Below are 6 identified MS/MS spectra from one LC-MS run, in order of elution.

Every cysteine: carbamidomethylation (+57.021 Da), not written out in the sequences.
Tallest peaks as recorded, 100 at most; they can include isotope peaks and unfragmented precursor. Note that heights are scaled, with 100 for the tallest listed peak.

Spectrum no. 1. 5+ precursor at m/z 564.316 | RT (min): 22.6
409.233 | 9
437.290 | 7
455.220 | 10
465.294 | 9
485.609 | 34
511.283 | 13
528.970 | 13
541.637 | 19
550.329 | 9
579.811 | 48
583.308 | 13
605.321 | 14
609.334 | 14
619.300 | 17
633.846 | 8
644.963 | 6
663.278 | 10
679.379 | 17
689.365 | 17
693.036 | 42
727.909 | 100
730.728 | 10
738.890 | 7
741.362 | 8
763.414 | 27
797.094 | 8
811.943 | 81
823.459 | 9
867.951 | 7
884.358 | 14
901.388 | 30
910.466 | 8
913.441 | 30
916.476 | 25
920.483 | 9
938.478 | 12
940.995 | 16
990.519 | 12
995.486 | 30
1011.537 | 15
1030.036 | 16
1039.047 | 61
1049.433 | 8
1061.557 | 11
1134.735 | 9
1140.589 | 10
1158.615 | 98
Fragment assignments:
ion	m/z
y9	990.519
y10	1061.557
y11	1158.615
y11^2	579.811
y13^2	679.379
y14^2	727.909
y14^3	485.609
y15^2	763.414
y16^2	811.943
y16^3	541.637
y18^2	940.995
y20^2	1039.047
y20^3	693.036
y11-H2O	1140.589
y17-NH3^2	867.951
y20-H2O^2	1030.036
ID: ALTVVEKPVEEPAPAKPASASLDRDVK (confidence 0.90)
Elemental formula: C124H209N33O41 | Bond coverage: 9 of 26 | Observed mass: 2816.544 Da

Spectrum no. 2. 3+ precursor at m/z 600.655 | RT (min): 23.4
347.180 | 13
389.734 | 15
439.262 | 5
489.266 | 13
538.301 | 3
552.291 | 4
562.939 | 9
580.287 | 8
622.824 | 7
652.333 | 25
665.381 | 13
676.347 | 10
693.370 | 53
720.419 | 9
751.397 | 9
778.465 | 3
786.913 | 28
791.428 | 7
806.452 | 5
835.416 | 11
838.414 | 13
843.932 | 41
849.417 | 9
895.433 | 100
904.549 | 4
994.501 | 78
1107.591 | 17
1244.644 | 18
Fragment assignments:
ion	m/z
y5	489.266
y6	652.333
y7	838.414
y8	895.433
y9	994.501
y10	1107.591
y11	1244.644
y11^2	622.824
y13^2	751.397
y14^2	786.913
y15^2	843.932
b6	693.370
b7	806.452
y15-NH3^2	835.416
b5-H2O	538.301
b6-NH3	676.347
ID: INAKEHIVGWYSTGPK (confidence 0.99)
Elemental formula: C83H126N22O23 | Bond coverage: 10 of 15 | Observed mass: 1798.943 Da

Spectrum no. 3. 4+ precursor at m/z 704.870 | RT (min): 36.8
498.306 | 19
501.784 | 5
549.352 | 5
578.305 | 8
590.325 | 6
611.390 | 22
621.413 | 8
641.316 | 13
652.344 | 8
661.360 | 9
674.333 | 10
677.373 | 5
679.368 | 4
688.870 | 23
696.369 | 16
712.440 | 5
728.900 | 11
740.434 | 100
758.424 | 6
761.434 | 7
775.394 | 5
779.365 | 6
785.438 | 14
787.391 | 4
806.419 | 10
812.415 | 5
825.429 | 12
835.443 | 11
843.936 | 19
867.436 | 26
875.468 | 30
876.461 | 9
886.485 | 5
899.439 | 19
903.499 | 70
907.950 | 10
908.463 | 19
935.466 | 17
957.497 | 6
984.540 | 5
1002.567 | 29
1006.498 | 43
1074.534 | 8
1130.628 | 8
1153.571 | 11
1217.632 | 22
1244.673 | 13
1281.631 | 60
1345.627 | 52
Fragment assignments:
ion	m/z
y4	549.352
y6	825.429
y10	1345.627
y13^2	843.936
y14^2	907.950
y15^2	957.497
b4	498.306
b5	611.390
b6	740.434
b7	903.499
b8	1002.567
b8^2	501.784
b9	1130.628
b10	1244.673
y5-NH3	679.368
y6-CH4SO	761.434
y10-CH4SO	1281.631
y14-NH3^2	899.439
b7-NH3	886.485
b8-H2O	984.540
a6	712.440
precursor-CH4SO^4	688.870
ID: RDILLEYVQNVKPEFM[+15.9949]EM[+15.9949]FVKR (confidence 0.90)
Elemental formula: C127H202N32O36S2 | Bond coverage: 10 of 21 | Observed mass: 2815.451 Da

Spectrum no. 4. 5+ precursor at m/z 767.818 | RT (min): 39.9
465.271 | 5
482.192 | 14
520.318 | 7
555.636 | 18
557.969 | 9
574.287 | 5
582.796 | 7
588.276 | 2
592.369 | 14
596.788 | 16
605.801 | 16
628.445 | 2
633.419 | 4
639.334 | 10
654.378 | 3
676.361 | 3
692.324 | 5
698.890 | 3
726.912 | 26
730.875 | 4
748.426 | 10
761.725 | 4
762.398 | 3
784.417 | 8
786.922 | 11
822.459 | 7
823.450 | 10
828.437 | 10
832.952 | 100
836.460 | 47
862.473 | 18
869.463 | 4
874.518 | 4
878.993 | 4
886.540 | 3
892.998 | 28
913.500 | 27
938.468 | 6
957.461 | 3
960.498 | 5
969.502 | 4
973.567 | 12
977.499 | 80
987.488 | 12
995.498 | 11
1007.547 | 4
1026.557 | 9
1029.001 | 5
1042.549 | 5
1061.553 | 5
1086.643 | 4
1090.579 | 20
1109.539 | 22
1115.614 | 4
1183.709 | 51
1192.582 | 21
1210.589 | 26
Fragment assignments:
ion	m/z
y5	628.445
y7	886.540
y8	973.567
y9	1086.643
y10	1183.709
y10^2	592.369
y13^2	726.912
y14^2	784.417
y15^2	832.952
y15^3	555.636
y18^2	969.502
b10	987.488
b11	1115.614
b15^2	786.922
b16^2	836.460
b16^3	557.969
b17^2	892.998
y18-H2O^2	960.498
internal PDGPD	482.192
ID: IGYGGRPQSAKPVFNVILDSAPDGPDPLSEELKLVR (confidence 0.90)
Elemental formula: C172H276N46O53 | Bond coverage: 14 of 35 | Observed mass: 3834.054 Da

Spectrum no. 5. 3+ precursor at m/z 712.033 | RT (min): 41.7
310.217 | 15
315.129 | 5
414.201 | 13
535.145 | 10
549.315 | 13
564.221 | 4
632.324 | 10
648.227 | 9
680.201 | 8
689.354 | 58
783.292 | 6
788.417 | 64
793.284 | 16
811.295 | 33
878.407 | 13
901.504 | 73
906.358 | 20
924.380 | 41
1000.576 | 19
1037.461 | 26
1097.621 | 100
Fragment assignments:
ion	m/z
y6	632.324
y7	689.354
y8	788.417
y9	901.504
y10	1000.576
y11	1097.621
y11^2	549.315
b6	648.227
b7	811.295
b8	924.380
b9	1037.461
b7-H2O	793.284
b8-H2O	906.358
internal GDAA	315.129
ID: ISCDGDYLLPVIVGDAAVEK (confidence 0.90)
Elemental formula: C94H152N22O32S | Bond coverage: 9 of 19 | Observed mass: 2133.077 Da

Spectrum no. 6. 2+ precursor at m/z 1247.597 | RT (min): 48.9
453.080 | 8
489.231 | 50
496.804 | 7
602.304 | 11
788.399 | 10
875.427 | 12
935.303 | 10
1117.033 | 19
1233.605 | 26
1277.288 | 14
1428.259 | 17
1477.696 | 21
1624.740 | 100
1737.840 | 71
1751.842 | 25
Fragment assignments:
ion	m/z
y4	489.231
y5	602.304
y6	788.399
y7	875.427
y11	1233.605
y13	1477.696
y14	1624.740
y15	1737.840
ID: YFSPVYLFDEGSTISWIPCGR (confidence 0.90)
Elemental formula: C117H164N26O33S | Bond coverage: 8 of 20 | Source protein: Phosphoribulokinase, chloroplastic (At1g32060, P25697) | Position in protein: 271-291 | Observed mass: 2493.179 Da

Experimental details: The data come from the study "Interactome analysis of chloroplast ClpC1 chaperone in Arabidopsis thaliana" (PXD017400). The sample was sourced from Arabidopsis thaliana. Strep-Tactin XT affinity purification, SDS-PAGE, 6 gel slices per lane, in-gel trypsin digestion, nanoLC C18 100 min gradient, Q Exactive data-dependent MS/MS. Experimental condition: material: rosette leaf, StrepTactin affinity eluate. The protein sample was treated with trypsin for digestion. Acquisition was done on Q Exactive.